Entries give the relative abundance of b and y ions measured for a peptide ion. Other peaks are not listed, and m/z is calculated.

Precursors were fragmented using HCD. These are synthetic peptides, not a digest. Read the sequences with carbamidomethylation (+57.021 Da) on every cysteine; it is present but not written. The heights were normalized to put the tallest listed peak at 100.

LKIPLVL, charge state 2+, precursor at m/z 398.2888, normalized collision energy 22
132.102 <96>(y1)  231.170 <58>(y2)  242.186 <27>(b2)
283.207 <9>(b5(2+))  332.741 <11>(b6(2+))  355.270 <16>(b3)
441.307 <32>(y4)  452.323 <17>(b4)  554.391 <45>(y5)
565.407 <100>(b5)  664.476 <94>(b6)  682.486 <16>(y6)

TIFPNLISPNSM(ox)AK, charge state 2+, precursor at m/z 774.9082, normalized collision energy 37
147.113 <7>(y1)  215.139 <95>(b2)  218.150 <7>(y2)
362.207 <5>(b3)  365.185 <11>(y3)  375.676 <1>(y7(2+))
452.217 <17>(y4)  566.260 <7>(y5)  573.303 <3>(b5)
594.308 <5>(y11(2+))  663.313 <83>(y6)  667.842 <2>(y12(2+))
750.345 <100>(y7)  863.429 <43>(y8)  976.513 <19>(y9)
1090.556 <13>(y10)  1187.609 <16>(y11)  1334.677 <1>(y12)

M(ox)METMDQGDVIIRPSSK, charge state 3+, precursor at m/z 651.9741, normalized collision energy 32
147.113 <29>(y1)  234.145 <17>(y2)  279.083 <70>(b2)
400.753 <19>(y7(2+))  408.126 <43>(b3)  418.230 <40>(y4)
450.287 <31>(y8(2+))  509.173 <14>(b4)  536.311 <21>(y10(2+))
574.331 <69>(y5)  600.341 <37>(y11(2+))  657.854 <41>(y12(2+))
687.415 <100>(y6)  723.375 <31>(y13(2+))  773.898 <53>(y14(2+))
800.499 <97>(y7)  838.420 <43>(y15(2+))  899.567 <44>(y8)
903.940 <8>(y16(2+))  1014.594 <24>(y9)  1071.616 <74>(y10)
1199.674 <9>(y11)  1314.701 <20>(y12)

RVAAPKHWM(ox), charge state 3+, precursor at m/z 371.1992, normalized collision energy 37
166.053 <24>(y1)  248.156 <2>(b5(2+))  256.177 <33>(b2)
327.214 <100>(b3)  352.133 <13>(y2)  357.673 <3>(y5(2+))
380.732 <6>(b7(2+))  398.251 <48>(b4)  473.772 <2>(b8(2+))
489.191 <16>(y3)  495.304 <15>(b5)  617.286 <6>(y4)
623.399 <46>(b6)  714.339 <6>(y5)  760.458 <4>(b7)

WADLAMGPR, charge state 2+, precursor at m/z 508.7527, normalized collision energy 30
175.119 <10>(y1)  258.124 <15>(b2)  272.172 <4>(y2)
329.193 <16>(y3)  373.151 <15>(b3)  460.234 <25>(y4)
486.235 <2>(b4)  531.271 <44>(y5)  644.355 <36>(y6)
759.382 <100>(y7)  830.419 <68>(y8)

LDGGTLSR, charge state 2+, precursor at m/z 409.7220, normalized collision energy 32
175.119 <31>(y1)  229.118 <13>(b2)  262.151 <5>(y2)
375.235 <5>(y3)  533.304 <11>(y5)  590.326 <57>(y6)
705.353 <100>(y7)

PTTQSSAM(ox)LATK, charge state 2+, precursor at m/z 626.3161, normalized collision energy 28
147.113 <31>(y1)  199.108 <85>(b2)  248.160 <37>(y2)
300.155 <24>(b3)  319.198 <23>(y3)  428.214 <36>(b4)
432.282 <12>(y4)  515.246 <17>(b5)  527.266 <38>(y10(2+))
577.790 <10>(y11(2+))  579.317 <12>(y5)  602.278 <8>(b6)
650.354 <23>(y6)  737.386 <47>(y7)  820.351 <8>(b8)
824.418 <100>(y8)  933.435 <7>(b9)  952.477 <38>(y9)
1004.472 <10>(b10)  1053.525 <97>(y10)  1154.572 <33>(y11)

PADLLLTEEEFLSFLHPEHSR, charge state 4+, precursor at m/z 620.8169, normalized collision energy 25
169.097 <2>(b2)  284.124 <10>(b3)  381.686 <7>(y6(2+))
397.208 <16>(b4)  399.210 <2>(y3)  408.216 <3>(y10(3+))
438.228 <6>(y7(2+))  457.239 <8>(y11(3+))  510.292 <45>(b5)
511.762 <20>(y8(2+))  543.267 <3>(y13(3+))  555.278 <93>(y9(2+))
611.820 <100>(y10(2+))  619.964 <12>(y15(3+))  623.376 <51>(b6)
625.305 <23>(y5)  685.354 <98>(y11(2+))  724.424 <12>(b7)
749.875 <64>(y12(2+))  762.364 <6>(y6)  814.397 <56>(y13(2+))
853.467 <12>(b8)  878.918 <24>(y14(2+))  929.442 <18>(y15(2+))
982.509 <11>(b9)  1111.552 <18>(b10)  1258.620 <5>(b11)

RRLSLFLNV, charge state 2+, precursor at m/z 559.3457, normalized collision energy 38
118.086 <16>(y1)  232.129 <36>(y2)  257.166 <22>(b4(2+))
313.708 <28>(b5(2+))  387.243 <100>(b6(2+))  443.785 <93>(b7(2+))
492.282 <25>(y4)  500.806 <65>(b8(2+))  626.410 <27>(b5)
773.478 <58>(b6)

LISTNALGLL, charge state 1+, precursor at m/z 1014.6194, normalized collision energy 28
227.175 <9>(b2)  245.186 <2>(y2)  302.207 <3>(y3)
314.207 <5>(b3)  415.292 <7>(y4)  486.329 <4>(y5)
529.298 <12>(b5)  600.335 <100>(b6)  701.419 <4>(y7)
713.419 <32>(b7)  770.441 <59>(b8)  788.451 <5>(y8)
883.525 <31>(b9)  901.535 <1>(y9)

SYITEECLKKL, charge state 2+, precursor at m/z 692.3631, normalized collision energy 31
251.103 <100>(b2)  260.197 <29>(y2)  364.187 <14>(b3)
388.292 <16>(y3)  460.250 <2>(y7(2+))  465.234 <6>(b4)
501.376 <5>(y4)  510.773 <18>(y8(2+))  567.315 <33>(y9(2+))
648.847 <5>(y10(2+))  661.407 <10>(y5)  790.449 <20>(y6)
919.492 <31>(y7)  1020.539 <100>(y8)  1133.623 <40>(y9)

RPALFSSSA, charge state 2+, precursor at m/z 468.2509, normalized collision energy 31
177.087 <92>(y2)  254.161 <4>(b2)  264.119 <11>(y3)
293.179 <8>(b5(2+))  325.198 <13>(b3)  336.695 <11>(b6(2+))
438.282 <100>(b4)  585.351 <79>(b5)  672.383 <74>(b6)
759.415 <79>(b7)  846.447 <24>(b8)